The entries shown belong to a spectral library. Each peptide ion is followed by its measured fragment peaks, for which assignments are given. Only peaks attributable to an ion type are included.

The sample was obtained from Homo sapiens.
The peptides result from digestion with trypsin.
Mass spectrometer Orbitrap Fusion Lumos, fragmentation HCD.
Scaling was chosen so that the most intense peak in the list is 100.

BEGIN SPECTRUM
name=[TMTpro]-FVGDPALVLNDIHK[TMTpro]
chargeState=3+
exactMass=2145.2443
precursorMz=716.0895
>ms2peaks
110.071|11 H immonium
141.102|3 int PA-CO
169.097|4 int PA
282.181|5 int PAL
294.693|29 y2(2+)
305.214|9 cleaved tag
343.161|10 int LND
351.235|7 y3(2+)
381.249|3 int PALV
408.748|5 y4(2+)
442.229|4 int VLND
451.320|46 y1
452.283|15 b1
465.770|5 y5(2+)
522.312|9 y6(2+)
551.352|11 b2
570.368|3 y2-H2O
588.379|60 y2
608.373|7 b3
701.463|16 y3
712.434|7 y10(2+)
723.400|100 b4
816.490|12 y4
863.494|4 a6
891.490|77 b6
930.533|22 y5
976.578|5 a7
1004.573|39 b7
1043.616|18 y6
1103.642|15 b8
1142.684|10 y7
1216.725|4 b9
1423.857|5 y10
1445.796|7 b11
END SPECTRUM
Estimated probability: 0.99

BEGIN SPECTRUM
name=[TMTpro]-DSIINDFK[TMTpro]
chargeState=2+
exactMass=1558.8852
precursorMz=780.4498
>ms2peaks
120.081|5 F immonium
305.214|24 cleaved tag
343.161|3 int IND
420.241|59 b1
451.320|54 y1
479.278|6 a2
507.273|44 b2
592.363|30 a3
598.388|92 y2
602.346|8 b3-H2O
620.357|71 b3
705.447|7 a4
713.415|27 y3
733.441|61 b4
771.445|15 p-H2O(2+)
810.432|5 y4-NH3
819.488|4 a5
827.458|63 y4
847.484|24 b5
940.542|46 y5
945.486|3 b6-NH3
962.510|100 b6
1053.625|7 y6
1081.583|9 a7
1109.579|22 b7
1140.657|39 y7
END SPECTRUM
Estimated probability: 0.99

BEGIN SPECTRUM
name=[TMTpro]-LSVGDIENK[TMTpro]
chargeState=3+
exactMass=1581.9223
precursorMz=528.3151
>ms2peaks
215.139|2 int IE-CO
243.134|2 int IE
272.124|3 int VGD
305.214|16 cleaved tag
390.304|3 a1
418.299|13 b1
451.320|26 y1
487.320|12 b2-H2O
505.331|28 b2
548.337|7 y2-NH3
565.363|36 y2
576.405|2 a3
586.389|3 b3-H2O
604.399|9 b3
661.421|10 b4
676.395|7 y3-H2O
677.380|6 y3-NH3
694.406|19 y3
776.447|100 b5
889.532|7 b6
END SPECTRUM
Estimated probability: 0.99

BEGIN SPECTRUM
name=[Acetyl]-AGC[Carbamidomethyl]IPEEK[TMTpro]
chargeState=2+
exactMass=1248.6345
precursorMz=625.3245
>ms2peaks
114.055|12 b1
171.076|3 b2
190.064|1 int GC[Carbamidomethyl]-CO
199.108|8 int PE-CO
218.059|3 int GC[Carbamidomethyl]
227.102|7 int PE
303.112|4 a3
305.214|3 cleaved tag
313.096|1 b3-H2O
331.107|13 b3
356.145|4 int PEE
394.727|3 y4-H2O(2+)
403.733|23 y4(2+)
451.320|20 y1
460.275|1 y5(2+)
562.352|3 y2-H2O
580.363|25 y2
691.395|2 y3-H2O
709.405|17 y3
788.448|3 y4-H2O
806.457|100 y4
919.541|2 y5
END SPECTRUM
Estimated probability: 0.99

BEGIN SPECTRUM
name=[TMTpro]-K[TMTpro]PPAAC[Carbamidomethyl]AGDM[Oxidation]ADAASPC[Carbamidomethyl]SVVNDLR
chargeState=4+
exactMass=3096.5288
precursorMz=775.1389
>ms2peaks
288.203|44 y2
369.262|25 b1(2+)
501.833|18 b4(2+)
530.266|17 y9(2+)
537.351|33 b5(2+)
616.340|14 y5
617.367|51 b6(2+)
652.886|40 b7(2+)
681.396|25 b8(2+)
737.517|25 b1
738.910|66 b9(2+)
802.441|23 y7
812.427|16 b10(2+)
905.460|20 b12(2+)
962.472|22 y8
1059.524|100 y9
1146.556|33 y10
1217.592|22 y11
END SPECTRUM
Estimated probability: 0.99